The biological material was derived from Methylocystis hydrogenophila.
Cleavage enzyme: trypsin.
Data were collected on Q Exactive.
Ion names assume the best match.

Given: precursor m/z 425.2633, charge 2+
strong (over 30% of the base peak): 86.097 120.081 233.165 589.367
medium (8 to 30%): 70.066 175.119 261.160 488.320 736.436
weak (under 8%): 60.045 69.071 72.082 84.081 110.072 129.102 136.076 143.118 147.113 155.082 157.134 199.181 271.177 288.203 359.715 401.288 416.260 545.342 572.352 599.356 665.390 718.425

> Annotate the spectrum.
175.119 (y1 +R) | 288.203 (y2 +L) | 401.288 (y3 +L) | 488.320 (y4 +S) | 589.367 (y5 +T) | 736.436 (y6 +F) | 261.160 (b2 +IF) | 271.177 (y2-NH3) | 718.425 (y6-H2O) | 359.715 (y6-H2O++) | 233.165 (a2) | 416.260 (precursor-H2O++) | 60.045 (S immonium) | 86.097 (L/I immonium) | 120.081 (F immonium)

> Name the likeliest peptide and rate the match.
* IFTSLLR	99%

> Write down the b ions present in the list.
b2.